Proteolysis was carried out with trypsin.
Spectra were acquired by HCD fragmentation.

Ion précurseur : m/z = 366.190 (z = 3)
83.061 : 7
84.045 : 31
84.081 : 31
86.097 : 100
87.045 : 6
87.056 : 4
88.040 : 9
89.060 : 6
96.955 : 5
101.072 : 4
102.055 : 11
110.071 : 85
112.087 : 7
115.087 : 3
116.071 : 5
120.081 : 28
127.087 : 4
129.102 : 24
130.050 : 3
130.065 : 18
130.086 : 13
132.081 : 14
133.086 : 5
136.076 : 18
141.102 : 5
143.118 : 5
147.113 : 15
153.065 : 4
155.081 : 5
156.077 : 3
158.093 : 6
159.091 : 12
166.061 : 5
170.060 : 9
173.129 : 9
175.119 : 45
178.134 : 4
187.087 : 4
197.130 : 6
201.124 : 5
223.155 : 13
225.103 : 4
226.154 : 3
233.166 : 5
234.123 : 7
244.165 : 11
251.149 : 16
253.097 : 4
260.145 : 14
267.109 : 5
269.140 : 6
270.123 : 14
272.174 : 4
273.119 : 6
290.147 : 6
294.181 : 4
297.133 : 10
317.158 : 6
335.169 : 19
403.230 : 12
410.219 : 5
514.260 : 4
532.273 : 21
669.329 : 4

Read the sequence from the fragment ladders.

The 3+ precursor at m/z 366.190 corresponds to a neutral mass of 1095.548 Da.

y ions read from the C-terminal end; the starting point is water plus a proton (19.018):
y1 175.119: +156.101 = R
y2 290.147: +115.028 = D
y3 403.230: +113.083 = L/I
y4 532.273: +129.043 = E
y5 669.329: +137.056 = H
Mass difference, last y ion to MH+: 427.23 = an unread stretch

These steps get as far as <gap 427.23>HELDR, leaving the gaps open. Each L may be isoleucine.

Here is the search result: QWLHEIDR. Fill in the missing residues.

- QWL: calculated 427.222, observed 427.23
Calculated mass 1095.546 Da; observed 1095.548 Da.

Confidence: 99%
Fragment ions: 86.097: L/I immonium | 110.071: H immonium | 175.119: y(1)+ | 84.045: E-H2O immonium | 532.273: y(4)+ | 335.169: y(5)++ | 251.149: int(LH) | 223.155: int(LH-CO) | 159.091: W immonium | 403.230: y(3)+ | 102.055: E immonium | 297.133: b(2)-H2O+ | 88.040: D immonium | 112.087: R-NH3 immonium | 158.093: y(1)-NH3+ | 290.147: y(2)+ | 273.119: y(2)-NH3+ | 267.109: int(HE) | 410.219: b(3)-H2O+ | 669.329: y(5)+ | 514.260: y(4)-H2O+ | 101.072: a(1)+